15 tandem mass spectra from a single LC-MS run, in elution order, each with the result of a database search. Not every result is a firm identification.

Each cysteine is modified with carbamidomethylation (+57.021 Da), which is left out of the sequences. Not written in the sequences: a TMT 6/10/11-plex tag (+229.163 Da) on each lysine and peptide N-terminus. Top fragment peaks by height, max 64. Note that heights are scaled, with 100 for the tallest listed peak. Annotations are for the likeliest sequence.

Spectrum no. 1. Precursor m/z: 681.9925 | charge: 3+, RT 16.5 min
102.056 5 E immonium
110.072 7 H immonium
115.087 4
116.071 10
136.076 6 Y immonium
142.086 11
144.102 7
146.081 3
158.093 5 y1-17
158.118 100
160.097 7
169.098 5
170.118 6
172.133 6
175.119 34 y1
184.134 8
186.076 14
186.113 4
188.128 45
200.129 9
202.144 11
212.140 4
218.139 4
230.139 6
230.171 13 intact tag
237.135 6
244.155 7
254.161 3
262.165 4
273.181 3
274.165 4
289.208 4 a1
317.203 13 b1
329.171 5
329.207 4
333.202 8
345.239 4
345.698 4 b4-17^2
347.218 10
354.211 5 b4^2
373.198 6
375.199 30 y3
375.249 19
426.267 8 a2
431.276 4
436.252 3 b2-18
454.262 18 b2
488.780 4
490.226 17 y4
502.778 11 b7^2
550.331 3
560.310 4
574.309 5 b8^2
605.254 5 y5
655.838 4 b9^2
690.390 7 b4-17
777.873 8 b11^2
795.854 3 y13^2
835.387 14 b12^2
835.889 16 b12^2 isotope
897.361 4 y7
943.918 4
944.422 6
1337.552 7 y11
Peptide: SHPRPAEE[Methyl]YEDDAER
Assignment confidence: 0.85
Alternative assignments: none of these, 0.15
Elemental formula: C83[13C]4H131N24[15N]O32
Matched intensity: 41%
Observed mass: 2042.956 Da
Order taken from the database: P3-R4, P5-E7, A13-E14

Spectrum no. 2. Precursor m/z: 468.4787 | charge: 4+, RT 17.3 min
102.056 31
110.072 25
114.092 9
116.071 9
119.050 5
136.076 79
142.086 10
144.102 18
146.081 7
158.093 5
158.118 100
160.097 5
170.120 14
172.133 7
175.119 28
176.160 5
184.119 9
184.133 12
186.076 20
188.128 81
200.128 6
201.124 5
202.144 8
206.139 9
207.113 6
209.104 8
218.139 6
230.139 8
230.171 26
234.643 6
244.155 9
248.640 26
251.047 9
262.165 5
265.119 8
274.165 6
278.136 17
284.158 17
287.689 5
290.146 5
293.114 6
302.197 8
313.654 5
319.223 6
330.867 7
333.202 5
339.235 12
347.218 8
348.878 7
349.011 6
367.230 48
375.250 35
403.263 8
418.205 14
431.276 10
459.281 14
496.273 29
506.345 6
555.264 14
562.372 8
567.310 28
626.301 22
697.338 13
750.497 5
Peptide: no confident match
Observed mass: 1869.886 Da

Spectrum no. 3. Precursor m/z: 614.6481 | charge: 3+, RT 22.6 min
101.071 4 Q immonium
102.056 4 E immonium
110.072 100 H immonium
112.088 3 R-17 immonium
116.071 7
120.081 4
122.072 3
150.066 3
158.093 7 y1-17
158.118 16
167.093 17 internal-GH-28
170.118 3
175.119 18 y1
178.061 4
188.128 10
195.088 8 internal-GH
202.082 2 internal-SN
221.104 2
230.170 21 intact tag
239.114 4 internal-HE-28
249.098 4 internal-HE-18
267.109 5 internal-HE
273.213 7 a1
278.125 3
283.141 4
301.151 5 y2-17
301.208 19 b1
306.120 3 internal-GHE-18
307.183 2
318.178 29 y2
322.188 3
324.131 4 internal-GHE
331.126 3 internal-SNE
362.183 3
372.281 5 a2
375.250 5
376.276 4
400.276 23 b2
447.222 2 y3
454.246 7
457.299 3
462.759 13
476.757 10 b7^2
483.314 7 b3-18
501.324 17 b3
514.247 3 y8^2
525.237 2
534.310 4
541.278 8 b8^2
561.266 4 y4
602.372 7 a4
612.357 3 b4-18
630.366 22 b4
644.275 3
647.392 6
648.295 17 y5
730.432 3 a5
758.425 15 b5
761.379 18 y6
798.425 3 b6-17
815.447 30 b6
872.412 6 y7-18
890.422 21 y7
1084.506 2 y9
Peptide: AVTEQGHELSNEE[Methyl]R
Assignment confidence: 0.90
Alternative assignments: none
Elemental formula: C73[13C]4H125N22[15N]O29
Matched intensity: 81%
Observed mass: 1840.922 Da
Order taken from the database: none

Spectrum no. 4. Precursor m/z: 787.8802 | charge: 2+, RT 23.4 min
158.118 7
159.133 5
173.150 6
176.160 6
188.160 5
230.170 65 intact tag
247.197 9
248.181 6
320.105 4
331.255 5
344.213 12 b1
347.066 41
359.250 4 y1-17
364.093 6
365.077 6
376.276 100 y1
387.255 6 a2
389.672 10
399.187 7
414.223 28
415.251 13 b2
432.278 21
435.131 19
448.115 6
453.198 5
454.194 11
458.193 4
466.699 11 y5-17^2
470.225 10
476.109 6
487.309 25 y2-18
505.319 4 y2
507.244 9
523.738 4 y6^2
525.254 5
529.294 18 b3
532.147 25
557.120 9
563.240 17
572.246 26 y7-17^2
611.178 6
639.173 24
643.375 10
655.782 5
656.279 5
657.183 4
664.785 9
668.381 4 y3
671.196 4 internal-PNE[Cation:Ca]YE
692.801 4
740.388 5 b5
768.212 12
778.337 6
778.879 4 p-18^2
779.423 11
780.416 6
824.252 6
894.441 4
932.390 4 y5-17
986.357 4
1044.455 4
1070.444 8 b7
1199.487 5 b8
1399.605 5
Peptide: NANPNEYEK with a calcium ion in place of two protons (+37.947 Da) (unlocalised)
Assignment confidence: 0.90
Alternative assignments: none
Observed mass: 1573.746 Da

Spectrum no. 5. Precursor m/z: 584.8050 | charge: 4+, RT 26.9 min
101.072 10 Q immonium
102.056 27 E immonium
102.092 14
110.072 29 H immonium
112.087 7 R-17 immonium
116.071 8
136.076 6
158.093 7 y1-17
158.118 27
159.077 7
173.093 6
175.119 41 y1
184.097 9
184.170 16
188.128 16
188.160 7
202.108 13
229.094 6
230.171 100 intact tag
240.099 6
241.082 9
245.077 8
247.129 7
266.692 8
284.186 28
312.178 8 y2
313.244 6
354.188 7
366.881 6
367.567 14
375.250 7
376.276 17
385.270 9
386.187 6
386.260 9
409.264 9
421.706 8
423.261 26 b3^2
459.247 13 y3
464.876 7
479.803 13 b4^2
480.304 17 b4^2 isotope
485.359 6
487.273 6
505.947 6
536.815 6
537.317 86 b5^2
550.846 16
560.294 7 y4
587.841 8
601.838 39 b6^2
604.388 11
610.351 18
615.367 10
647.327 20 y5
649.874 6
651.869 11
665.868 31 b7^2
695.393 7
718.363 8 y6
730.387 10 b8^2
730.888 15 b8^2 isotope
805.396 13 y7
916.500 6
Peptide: EKEIDEQEASASTFHR selected as M+1
Assignment confidence: 0.99
Alternative assignments: none
Elemental formula: C94[13C]8H161N25[15N]2O35
Matched intensity: 56%
Observed mass: 2335.191 Da (M+1 peak)
Order taken from the database: E1-E3

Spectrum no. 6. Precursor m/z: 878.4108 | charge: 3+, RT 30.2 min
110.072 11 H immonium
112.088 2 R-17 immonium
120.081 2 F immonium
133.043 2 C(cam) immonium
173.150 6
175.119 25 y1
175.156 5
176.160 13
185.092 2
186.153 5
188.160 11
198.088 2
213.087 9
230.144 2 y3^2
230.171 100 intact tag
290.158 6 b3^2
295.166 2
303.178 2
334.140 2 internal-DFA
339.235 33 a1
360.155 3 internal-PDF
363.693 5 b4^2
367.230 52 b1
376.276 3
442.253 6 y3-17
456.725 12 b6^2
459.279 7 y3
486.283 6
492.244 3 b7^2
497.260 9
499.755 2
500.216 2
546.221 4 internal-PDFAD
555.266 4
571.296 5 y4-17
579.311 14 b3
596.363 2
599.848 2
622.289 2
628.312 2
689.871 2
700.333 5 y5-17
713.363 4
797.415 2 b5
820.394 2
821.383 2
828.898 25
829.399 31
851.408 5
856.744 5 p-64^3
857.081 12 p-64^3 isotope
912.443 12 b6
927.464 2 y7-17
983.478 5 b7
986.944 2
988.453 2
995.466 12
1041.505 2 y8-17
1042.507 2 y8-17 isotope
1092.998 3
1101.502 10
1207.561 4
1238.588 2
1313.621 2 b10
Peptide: HPDFADACGLM[Oxidation]NNNIEEQRR selected as M+1
Assignment confidence: 0.60
Alternative assignments: HPDFADACGLM[Oxidation]N[Deamidated]NNIEEQRR, 0.15; HPDFADACGLM[Oxidation]NN[Deamidated]NIEEQRR, 0.05; none of these, 0.20
Observed mass: 2632.211 Da (M+1 peak)

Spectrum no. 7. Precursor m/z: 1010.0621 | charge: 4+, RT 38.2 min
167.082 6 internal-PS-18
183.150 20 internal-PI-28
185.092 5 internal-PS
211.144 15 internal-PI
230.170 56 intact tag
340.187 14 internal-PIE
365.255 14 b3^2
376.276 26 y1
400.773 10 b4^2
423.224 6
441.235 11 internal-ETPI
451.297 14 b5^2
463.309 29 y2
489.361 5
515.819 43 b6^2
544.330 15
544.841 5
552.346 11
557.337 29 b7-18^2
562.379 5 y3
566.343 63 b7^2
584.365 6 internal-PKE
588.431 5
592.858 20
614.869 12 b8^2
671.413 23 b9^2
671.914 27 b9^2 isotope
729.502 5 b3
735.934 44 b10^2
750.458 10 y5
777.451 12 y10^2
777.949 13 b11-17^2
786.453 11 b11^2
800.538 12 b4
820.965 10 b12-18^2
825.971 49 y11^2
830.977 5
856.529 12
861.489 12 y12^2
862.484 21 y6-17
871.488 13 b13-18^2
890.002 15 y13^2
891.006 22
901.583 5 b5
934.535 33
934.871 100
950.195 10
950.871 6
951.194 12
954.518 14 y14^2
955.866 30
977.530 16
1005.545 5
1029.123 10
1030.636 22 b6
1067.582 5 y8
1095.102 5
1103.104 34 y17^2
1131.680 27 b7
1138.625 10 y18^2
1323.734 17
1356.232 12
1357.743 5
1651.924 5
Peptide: KAAATETPIETSTAPSLEGAPKETSETSVSK selected as M+2
Assignment confidence: 0.99
Alternative assignments: none
Elemental formula: C163[13C]16H300N38[15N]4O61
Matched intensity: 67%
Observed mass: 4036.219 Da (M+2 peak)
Order taken from the database: K1-A3, S12-T13, P15-L17, K22-E23, T24-E26, T27-S28

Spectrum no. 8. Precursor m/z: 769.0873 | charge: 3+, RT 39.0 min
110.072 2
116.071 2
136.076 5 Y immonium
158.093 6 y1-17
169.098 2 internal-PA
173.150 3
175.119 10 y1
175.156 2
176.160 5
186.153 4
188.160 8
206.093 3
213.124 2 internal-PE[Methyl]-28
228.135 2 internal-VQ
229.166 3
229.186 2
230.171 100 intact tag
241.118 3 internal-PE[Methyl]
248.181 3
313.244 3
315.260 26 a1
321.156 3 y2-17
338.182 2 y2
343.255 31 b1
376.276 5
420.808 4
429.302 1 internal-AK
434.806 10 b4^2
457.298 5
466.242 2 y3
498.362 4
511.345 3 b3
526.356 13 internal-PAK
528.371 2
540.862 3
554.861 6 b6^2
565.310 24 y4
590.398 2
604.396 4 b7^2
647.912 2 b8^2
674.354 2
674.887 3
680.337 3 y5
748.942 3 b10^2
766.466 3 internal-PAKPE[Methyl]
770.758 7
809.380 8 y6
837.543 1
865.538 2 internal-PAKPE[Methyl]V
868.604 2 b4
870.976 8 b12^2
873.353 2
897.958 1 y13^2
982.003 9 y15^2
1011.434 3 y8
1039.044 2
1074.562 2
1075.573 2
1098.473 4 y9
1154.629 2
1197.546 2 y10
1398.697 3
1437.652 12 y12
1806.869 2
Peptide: LPAKPE[Methyl]VSSDEDVQYR
Assignment confidence: 0.90
Alternative assignments: none
Elemental formula: C96[13C]8H167N23[15N]2O33
Matched intensity: 77%
Observed mass: 2304.240 Da
Order taken from the database: P2-A3, P5-E6, S9-D10

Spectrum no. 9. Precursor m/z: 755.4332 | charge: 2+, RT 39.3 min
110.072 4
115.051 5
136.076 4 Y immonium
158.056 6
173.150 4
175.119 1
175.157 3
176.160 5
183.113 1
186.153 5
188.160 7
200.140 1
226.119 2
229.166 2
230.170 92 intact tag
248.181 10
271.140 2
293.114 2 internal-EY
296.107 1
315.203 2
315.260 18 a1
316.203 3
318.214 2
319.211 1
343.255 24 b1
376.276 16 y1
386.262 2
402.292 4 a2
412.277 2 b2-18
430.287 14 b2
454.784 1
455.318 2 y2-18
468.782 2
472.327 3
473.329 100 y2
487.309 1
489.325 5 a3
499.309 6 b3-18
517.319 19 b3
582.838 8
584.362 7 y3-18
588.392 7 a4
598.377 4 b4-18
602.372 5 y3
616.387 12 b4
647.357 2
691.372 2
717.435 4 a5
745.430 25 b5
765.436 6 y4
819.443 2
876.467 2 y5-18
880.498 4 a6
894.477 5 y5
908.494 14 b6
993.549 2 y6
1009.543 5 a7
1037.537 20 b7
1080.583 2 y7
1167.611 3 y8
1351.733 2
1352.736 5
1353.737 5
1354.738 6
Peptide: LSSVEYEPK
Assignment confidence: 0.99
Alternative assignments: none
Elemental formula: C63[13C]8H114N12[15N]2O21
Matched intensity: 80%
Observed mass: 1508.852 Da
Specificity: one end was not made by the enzyme
Order taken from the database: none

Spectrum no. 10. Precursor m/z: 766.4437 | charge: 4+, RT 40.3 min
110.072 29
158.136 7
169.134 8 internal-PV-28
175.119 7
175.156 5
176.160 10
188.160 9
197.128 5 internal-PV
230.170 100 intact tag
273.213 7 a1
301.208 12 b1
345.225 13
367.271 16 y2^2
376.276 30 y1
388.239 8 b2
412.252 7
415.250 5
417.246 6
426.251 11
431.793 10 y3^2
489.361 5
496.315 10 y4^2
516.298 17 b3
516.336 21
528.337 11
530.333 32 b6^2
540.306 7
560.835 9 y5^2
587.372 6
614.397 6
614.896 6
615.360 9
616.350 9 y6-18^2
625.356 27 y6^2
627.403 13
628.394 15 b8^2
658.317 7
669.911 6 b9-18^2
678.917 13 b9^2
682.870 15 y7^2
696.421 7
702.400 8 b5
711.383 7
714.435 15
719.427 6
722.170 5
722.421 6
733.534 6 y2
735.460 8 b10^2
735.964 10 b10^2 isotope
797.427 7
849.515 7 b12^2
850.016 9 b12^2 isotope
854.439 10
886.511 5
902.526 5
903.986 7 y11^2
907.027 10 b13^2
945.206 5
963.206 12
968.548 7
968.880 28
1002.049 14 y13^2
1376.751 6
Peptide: ASQVSKPVTLIDDEEEEKK selected as M+1
Assignment confidence: 0.99
Alternative assignments: none
Elemental formula: C123[13C]16H233N27[15N]4O44
Matched intensity: 56%
Observed mass: 3061.746 Da (M+1 peak)
Order taken from the database: V4-S5, P7-V8, I11-D12

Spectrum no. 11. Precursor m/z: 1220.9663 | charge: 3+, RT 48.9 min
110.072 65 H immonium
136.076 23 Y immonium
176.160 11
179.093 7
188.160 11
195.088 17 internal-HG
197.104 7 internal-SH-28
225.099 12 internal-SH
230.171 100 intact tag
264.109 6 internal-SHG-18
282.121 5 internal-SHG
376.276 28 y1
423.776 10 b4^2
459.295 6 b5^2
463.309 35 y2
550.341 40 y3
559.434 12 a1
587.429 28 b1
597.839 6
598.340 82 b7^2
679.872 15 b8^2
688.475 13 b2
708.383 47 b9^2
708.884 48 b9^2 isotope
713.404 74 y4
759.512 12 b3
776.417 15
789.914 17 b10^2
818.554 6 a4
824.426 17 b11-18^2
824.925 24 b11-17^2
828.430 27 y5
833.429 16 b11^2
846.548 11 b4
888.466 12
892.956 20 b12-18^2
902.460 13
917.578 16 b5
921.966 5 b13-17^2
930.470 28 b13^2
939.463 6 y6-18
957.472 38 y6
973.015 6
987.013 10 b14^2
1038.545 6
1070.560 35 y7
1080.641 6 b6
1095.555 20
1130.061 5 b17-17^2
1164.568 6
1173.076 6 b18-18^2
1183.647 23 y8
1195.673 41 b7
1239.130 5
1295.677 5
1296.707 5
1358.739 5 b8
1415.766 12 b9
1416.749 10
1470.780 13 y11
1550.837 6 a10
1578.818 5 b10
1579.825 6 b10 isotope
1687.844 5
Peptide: KTASAYDYGYSHGLTDSSLLLEDYSSK selected as M+2
Assignment confidence: 0.99
Alternative assignments: none
Elemental formula: C155[13C]12H255N34[15N]3O54
Matched intensity: 88%
Observed mass: 3659.877 Da (M+2 peak)
Order taken from the database: H12-G13, T15-D16, S17-L19

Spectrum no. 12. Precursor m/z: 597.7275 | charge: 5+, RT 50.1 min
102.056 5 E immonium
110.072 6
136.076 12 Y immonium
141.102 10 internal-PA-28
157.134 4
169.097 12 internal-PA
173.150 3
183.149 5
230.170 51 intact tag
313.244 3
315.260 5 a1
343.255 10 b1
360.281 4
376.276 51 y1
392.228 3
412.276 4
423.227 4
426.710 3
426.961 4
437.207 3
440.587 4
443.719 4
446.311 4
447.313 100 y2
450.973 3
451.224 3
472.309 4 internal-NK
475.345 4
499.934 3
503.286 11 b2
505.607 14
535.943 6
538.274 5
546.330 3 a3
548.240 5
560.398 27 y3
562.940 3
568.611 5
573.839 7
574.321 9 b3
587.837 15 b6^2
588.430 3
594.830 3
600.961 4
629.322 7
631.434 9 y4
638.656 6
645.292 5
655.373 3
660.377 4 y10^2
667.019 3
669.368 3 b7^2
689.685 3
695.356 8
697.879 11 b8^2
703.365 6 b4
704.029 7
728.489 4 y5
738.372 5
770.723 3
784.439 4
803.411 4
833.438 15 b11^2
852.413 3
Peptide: ICAENKYGVGDPILTEPAIAK plus a calcium ion in place of two protons (+37.947 Da), site not determined
Assignment confidence: 0.90
Alternative assignments: none
Observed mass: 2983.601 Da

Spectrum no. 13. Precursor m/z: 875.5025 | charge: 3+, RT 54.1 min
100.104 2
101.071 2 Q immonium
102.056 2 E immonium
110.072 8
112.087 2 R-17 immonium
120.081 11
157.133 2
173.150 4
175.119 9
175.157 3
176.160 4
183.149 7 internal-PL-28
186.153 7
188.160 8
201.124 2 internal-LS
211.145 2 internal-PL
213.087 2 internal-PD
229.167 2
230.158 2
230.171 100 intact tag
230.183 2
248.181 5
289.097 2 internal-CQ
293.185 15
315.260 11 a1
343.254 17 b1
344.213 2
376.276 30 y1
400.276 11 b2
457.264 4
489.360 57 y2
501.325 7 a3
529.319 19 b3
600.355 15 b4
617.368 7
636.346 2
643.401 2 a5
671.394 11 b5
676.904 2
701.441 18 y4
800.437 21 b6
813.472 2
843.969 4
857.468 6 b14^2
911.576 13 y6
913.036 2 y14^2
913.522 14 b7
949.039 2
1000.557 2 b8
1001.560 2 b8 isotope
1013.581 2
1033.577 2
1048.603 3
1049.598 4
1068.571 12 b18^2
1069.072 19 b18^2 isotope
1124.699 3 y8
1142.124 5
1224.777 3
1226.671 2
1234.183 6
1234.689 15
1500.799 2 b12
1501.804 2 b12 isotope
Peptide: LGEAAQ[Deamidated]LSCQIVGRPLPDIK
Assignment confidence: 0.99
Alternative assignments: none
Elemental formula: C110[13C]8H200N28[15N]2O34S
Matched intensity: 73%
Observed mass: 2623.486 Da
Order taken from the database: C9-V12, G13-R14, P15-L16, P17-D18

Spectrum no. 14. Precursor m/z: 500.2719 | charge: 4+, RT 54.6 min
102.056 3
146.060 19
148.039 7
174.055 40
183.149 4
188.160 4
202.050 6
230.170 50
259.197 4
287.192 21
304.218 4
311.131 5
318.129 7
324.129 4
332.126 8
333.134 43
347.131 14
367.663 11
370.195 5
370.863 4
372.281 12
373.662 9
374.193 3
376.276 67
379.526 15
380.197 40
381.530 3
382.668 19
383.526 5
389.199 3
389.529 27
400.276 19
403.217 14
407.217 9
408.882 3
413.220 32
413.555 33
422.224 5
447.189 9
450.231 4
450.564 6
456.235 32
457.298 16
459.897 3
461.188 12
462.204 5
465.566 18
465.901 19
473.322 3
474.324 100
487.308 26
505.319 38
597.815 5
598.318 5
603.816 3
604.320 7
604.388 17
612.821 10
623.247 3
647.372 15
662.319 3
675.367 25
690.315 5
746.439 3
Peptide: no confident match
Observed mass: 1997.058 Da

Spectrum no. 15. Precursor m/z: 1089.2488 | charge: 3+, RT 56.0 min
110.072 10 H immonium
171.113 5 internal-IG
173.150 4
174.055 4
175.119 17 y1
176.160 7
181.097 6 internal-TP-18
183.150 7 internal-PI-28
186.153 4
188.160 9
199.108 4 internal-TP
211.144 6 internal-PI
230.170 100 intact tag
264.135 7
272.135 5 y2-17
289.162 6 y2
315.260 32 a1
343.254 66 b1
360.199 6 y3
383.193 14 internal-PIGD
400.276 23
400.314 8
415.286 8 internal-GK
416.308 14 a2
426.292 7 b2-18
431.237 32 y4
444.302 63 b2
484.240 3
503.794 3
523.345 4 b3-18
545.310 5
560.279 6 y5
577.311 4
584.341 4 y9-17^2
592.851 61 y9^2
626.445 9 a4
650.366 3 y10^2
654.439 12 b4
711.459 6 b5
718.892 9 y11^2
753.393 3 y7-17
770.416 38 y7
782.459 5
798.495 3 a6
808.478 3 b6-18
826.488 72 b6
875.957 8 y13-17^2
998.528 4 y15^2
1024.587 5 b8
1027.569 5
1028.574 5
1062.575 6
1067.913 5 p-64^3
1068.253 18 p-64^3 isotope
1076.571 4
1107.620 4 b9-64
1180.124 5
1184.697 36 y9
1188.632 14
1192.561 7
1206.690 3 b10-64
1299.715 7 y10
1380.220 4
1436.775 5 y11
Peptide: LTPIGDPTM[Oxidation]VVEW[Dioxidation]LHDGKPLEAANR
Assignment confidence: 0.85
Alternative assignments: none of these, 0.15
Elemental formula: C139[13C]8H235N35[15N]2O44S
Matched intensity: 84%
Observed mass: 3264.725 Da
Order taken from the database: P3-I4, P7-T8, M9-V10, V11-L14, G17-K18, P19-L20

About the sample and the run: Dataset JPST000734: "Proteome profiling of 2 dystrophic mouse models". Source species: Mus musculus. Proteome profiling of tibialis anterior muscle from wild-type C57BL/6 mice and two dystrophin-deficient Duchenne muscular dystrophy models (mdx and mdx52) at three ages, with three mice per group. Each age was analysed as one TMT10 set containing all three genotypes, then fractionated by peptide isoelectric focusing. Recorded for this sample: strain: C57BL/6 background; material: tibialis anterior muscle; health: mixed: healthy and Duchenne muscular dystrophy models; time: 16 weeks of age; multiplexed genotypes: wild type, mdx, mdx52 (3 mice each); fraction: IEF fraction 61. Peptides were generated by digestion with trypsin. Fragment spectra were generated by HCD and measured on Q Exactive.